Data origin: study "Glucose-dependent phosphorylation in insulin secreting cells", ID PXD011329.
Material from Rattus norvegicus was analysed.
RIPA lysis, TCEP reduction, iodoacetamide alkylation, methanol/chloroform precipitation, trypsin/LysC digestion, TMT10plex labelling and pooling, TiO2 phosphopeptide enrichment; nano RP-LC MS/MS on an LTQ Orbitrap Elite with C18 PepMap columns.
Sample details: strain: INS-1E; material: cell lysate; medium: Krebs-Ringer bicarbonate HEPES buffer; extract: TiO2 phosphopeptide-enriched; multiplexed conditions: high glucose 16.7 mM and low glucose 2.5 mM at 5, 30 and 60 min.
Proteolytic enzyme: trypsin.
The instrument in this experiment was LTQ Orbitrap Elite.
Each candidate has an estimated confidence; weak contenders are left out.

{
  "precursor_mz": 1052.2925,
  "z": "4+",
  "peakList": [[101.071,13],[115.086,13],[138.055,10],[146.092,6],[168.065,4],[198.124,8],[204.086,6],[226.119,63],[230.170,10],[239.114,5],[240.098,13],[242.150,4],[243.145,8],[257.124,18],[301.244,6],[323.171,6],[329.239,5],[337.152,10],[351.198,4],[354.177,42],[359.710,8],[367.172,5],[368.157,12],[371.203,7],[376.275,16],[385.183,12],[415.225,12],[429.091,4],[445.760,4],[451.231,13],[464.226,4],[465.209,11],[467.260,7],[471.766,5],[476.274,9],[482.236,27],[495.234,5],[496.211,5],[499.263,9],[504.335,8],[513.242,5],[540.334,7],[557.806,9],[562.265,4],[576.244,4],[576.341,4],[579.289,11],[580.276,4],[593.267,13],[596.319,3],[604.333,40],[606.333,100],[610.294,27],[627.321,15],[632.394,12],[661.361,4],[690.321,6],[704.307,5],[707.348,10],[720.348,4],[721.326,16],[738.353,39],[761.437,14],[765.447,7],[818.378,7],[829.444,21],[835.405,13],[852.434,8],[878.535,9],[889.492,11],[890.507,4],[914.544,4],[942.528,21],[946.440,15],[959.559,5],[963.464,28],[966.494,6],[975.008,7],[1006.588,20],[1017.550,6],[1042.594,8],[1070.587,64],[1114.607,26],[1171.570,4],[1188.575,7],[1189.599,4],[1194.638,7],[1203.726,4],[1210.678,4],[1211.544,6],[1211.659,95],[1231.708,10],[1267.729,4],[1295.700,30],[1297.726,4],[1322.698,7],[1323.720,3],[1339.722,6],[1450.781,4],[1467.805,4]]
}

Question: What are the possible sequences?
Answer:
  (tmt)-VM(ox)QPQLQPQPQQQQQPQPQQQQQPPQQEQQK(tmt) (prob. 0.99)

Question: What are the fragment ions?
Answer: immonium Q = 101.071 | internal QP-CO = 198.124 | internal QP = 226.119 | whole tag = 230.170 | internal QL = 242.150 | internal QQ = 257.124 | a1+ = 301.244 | internal PQP = 323.171 | b1+ = 329.239 | internal QPQ = 354.177 | y1+ = 376.275 | internal QQQ = 385.183 | internal QPQP = 451.231 | internal QPQL = 467.260 | b2+ = 476.274 | internal QPQQ = 482.236 | y2+ = 504.335 | internal QQQQ = 513.242 | b3-CH4SO+ = 540.334 | y7++ = 557.806 | a3+ = 576.341 | internal PQPQQ = 579.289 | internal PPQQE = 580.276 | b3+ = 604.333 | y8++ = 606.333 | internal PQQQQ = 610.294 | y3+ = 632.394 | y9-H2O++ = 661.361 | internal PQPQQQ = 707.348 | internal PQQQQQ = 738.353 | y4+ = 761.437 | b5-CH4SO+ = 765.447 | b5+ = 829.444 | b6-CH4SO+ = 878.535 | y5+ = 889.492 | b6+ = 942.528 | y14-NH3++ = 966.494 | y14++ = 975.008 | b7-CH4SO+ = 1006.588 | y6+ = 1017.550 | a7+ = 1042.594 | b7+ = 1070.587 | y7+ = 1114.607 | y8-NH3+ = 1194.638 | y8+ = 1211.659 | b9-CH4SO+ = 1231.708 | b9+ = 1295.700 | y9-NH3+ = 1322.698 | y9+ = 1339.722

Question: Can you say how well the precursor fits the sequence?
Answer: -0.8 ppm, based on a calculated m/z of 1052.2933.

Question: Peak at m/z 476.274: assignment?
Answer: Assignment for m/z 476.274: b2+, i.e. the first 2 residues (VM), charge 1+.

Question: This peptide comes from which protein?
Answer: Exonuclease 3'-5' domain-containing protein 2 (Exd2, B2GUW4), residues 38 to 68.

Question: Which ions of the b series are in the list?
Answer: b1, b2, b3, b5, b6, b7 and b9.